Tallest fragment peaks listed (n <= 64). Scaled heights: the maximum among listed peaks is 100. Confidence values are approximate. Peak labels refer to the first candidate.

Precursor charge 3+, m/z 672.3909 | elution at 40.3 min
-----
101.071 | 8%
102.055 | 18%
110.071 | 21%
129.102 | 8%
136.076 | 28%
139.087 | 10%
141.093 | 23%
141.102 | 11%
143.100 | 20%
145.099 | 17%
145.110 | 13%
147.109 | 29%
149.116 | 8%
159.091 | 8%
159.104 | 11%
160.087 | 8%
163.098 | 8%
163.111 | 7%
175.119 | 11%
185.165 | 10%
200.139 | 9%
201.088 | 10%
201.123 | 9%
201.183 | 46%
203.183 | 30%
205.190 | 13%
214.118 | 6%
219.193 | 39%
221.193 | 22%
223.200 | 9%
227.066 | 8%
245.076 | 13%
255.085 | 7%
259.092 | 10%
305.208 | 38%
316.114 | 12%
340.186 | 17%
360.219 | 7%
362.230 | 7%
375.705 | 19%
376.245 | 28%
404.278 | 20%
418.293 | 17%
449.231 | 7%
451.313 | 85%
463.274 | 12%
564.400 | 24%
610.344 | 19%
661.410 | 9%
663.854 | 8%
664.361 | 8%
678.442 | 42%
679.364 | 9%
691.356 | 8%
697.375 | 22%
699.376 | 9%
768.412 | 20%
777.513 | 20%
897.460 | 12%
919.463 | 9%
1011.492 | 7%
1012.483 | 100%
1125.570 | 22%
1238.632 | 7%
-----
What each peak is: y1 +K[+304.2054] (451.313); y2 +L (564.400); y3 +N (678.442); y4 +V (777.513); b1 +[+304.2054]-A (376.245); b2 +S (463.274); b3 +F (610.344); b4 +S (697.375); b5 +A (768.412); b6 +E (897.460); b7 +D (1012.483); b8 +L (1125.570); b9 +L (1238.632); y3-NH3 (661.410); b4-H2O (679.364); int(AED) (316.114); imm E (102.055); intact tag (305.208)
Top candidate: [+304.2054]-ASFSAEDLLVNLK[+304.2054] (99%)
Mods: an iTRAQ 8-plex tag on the N-terminus and an iTRAQ 8-plex tag on K13
Calculated monoisotopic mass: 2014.1560 Da
Matched intensity: 44%
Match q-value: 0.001
From protein: Large ribosomal subunit protein uL1 (rplA, B0JNQ5)
Protein positions: 178-190
Order taken from the database: none

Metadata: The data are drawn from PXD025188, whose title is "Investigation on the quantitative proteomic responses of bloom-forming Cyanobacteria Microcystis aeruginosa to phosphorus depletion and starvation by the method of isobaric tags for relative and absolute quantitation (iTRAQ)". The sample was prepared from Microcystis aeruginosa. Conditions of this sample: strain: FACHB-905; material: cells; medium: BG-11 with varied phosphorus; time: 7 days; mixed conditions: phosphorus 5.4 mg/L (2 replicates), 0.054 mg/L (3 replicates), 0 mg/L (3 replicates); fraction: SCX fraction 10. Protease: trypsin. Which instrument and fragmentation? Q Exactive HF and HCD.